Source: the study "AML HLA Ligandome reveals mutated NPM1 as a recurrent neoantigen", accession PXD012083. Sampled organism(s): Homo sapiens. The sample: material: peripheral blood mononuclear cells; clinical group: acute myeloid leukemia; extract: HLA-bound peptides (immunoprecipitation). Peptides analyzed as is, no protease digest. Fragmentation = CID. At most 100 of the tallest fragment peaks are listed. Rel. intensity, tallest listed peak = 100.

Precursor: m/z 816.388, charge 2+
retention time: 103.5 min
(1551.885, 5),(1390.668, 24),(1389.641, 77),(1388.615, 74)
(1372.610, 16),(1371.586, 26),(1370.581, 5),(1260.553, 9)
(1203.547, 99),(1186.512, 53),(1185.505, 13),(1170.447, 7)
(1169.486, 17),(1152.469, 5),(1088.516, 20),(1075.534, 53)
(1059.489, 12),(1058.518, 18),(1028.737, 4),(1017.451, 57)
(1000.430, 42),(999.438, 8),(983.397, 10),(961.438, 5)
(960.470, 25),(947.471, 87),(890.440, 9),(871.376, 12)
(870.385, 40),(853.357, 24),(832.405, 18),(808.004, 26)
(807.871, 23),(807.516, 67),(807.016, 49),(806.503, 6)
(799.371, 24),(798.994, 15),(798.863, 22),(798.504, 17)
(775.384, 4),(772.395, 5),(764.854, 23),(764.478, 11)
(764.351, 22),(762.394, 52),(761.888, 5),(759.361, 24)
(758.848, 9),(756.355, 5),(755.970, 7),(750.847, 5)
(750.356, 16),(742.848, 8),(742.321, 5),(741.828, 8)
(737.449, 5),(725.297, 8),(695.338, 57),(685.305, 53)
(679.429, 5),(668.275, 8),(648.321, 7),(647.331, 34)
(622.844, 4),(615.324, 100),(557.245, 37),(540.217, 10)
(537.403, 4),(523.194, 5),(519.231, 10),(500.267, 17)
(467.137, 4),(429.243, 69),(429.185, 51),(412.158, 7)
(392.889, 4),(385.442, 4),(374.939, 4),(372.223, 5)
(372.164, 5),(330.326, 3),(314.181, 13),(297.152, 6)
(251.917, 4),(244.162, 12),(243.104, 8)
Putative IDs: {"NQWQQGQFWGQKP": "very strong"}
Modified residues: none; Molecular formula: C75H102N22O20; Calculated mass: 1630.7641 Da; Explained intensity: 63%; Cleavages seen: 12 of 12; Protein: Heterogeneous nuclear ribonucleoprotein U (HNRNPU, Q00839); Taxon: Homo sapiens
Fragment assignments: y5 615.324, b9 1203.547, y8 947.471, b11 1388.615, y4 429.243, y11++ 695.338, b8 1017.451, b5 685.305, b9-NH3 1186.512, y9 1075.534, y6 762.394, b3 429.185, b8-NH3 1000.430, b7 870.385, b4 557.245, b11-NH3 1371.586, y12++ 759.361, b7-NH3 853.357, p-NH3++ 807.871, y9-NH3 1058.518, b12-NH3++ 750.356, b9-H2O 1185.505, internal GQK 314.181, y2 244.162, internal GQFW 519.231, b4-NH3 540.217, b10 1260.553, y7 890.440, b12++ 758.848, b6-NH3 725.297, b5-NH3 668.275, b2 243.104, b8-H2O 999.438, b3-NH3 412.158, b6 742.321, y12-NH3++ 750.847, internal WGQ 372.164, b11-H2O 1370.581, y3 372.223